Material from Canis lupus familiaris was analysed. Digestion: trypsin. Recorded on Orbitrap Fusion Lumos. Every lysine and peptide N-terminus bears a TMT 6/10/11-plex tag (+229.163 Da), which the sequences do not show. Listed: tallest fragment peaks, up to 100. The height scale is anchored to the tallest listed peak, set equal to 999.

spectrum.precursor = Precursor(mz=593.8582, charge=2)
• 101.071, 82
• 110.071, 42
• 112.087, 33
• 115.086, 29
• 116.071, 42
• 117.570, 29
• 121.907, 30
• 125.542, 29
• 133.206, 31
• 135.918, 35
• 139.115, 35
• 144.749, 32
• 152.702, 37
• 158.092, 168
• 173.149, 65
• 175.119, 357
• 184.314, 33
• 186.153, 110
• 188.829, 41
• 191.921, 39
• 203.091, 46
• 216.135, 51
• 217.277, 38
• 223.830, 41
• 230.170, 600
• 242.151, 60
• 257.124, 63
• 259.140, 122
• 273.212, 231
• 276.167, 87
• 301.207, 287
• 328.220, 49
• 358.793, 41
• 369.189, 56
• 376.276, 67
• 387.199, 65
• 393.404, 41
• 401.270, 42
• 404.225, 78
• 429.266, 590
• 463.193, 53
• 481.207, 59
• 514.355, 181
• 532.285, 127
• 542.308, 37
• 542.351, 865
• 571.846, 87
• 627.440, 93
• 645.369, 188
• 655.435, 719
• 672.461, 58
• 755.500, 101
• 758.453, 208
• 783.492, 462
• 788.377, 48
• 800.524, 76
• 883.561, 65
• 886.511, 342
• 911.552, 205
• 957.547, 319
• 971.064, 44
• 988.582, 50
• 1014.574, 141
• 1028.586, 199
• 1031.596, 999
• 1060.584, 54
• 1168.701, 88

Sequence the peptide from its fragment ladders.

Precursor: m/z 593.8582; charge: 2+; neutral mass: 1185.702 Da.

y ladder, read from the C-terminal end, beginning with water plus a proton (19.018):
y1 175.119: +156.101 = R
y2 276.167: +101.048 = T
y3 404.225: +128.058 = Q
y4 532.285: +128.060 = Q
y5 645.369: +113.084 = L/I
y6 758.453: +113.084 = L/I
y7 886.511: +128.058 = Q
Gap between the last y ion and the whole peptide (MH+): 300.20 = A with the terminal +229.16

Beginning at a proton (1.007), read the b ions from the N-terminus:
b1 301.207: +300.200 = A with the terminal +229.16
b2 429.266: +128.059 = Q
b3 542.351: +113.085 = L/I
b4 655.435: +113.084 = L/I
b5 783.492: +128.057 = Q
b6 911.552: +128.060 = Q
Gap between the last b ion and the whole peptide (MH+, less water): 257.15 = maybe R + T; order not shown

The spectrum is assigned to AQLLQQTR, calculated mass 1185.703 Da. The masses do not tell L from I, so that choice is not read from the ladders.

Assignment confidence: 99%
Identified fragments:
101.07  immonium Q
112.09  immonium R-NH3
158.09  y1-NH3
175.12  y1
230.17  tag ion
242.15  int QL
257.12  int QQ
259.14  y2-NH3
273.21  a1
276.17  y2
301.21  b1
387.20  y3-NH3
401.27  a2
404.23  y3
429.27  b2
514.36  a3
532.29  y4
542.35  b3
627.44  a4
645.37  y5
655.44  b4
755.50  a5
758.45  y6
783.49  b5
883.56  a6
886.51  y7
911.55  b6